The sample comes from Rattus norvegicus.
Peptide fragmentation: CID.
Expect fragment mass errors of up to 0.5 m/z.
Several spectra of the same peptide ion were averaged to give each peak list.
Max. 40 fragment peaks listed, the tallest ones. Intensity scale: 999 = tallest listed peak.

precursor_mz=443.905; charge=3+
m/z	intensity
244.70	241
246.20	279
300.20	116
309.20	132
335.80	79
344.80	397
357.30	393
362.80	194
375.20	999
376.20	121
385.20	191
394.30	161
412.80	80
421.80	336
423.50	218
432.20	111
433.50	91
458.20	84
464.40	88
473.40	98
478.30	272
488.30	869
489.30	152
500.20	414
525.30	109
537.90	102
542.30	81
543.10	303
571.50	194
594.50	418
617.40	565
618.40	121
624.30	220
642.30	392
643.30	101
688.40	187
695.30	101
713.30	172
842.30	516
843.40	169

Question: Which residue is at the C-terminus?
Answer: Arginine, R.

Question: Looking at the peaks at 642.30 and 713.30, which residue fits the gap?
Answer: It works out to 71.00, which fits alanine (A) (residue mass 71.04).

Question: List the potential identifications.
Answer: AALEGTVAEIEAR, 0.99

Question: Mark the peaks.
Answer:
- y3, 375.20
- y4, 488.30
- y5, 617.40
- b9, 842.30
- y11^2+, 594.50
- y6^2+, 344.80
- b8^2+, 357.30
- b7, 642.30
- b9^2+, 421.80
- b11^2+, 543.10
- y2, 246.20
- b10^2+, 478.30
- y4^2+, 244.70
- b7-H2O, 624.30
- b4, 385.20
- y6, 688.40
- b8, 713.30
- b9 iso1, 843.40
- y7^2+, 394.30
- y4 iso1, 489.30
- y5^2+, 309.20
- y5 iso1, 618.40
- y3 iso1, 376.20
- b6-H2O, 525.30
- y10^2+, 537.90
- b7 iso1, 643.30
- y9^2+, 473.40
- y9-H2O^2+, 464.40
- b9-H2O^2+, 412.80
- y6-H2O^2+, 335.80

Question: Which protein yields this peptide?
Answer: Keratin, type I cytoskeletal 19 (Krt19, Q63279), residues 321 to 333.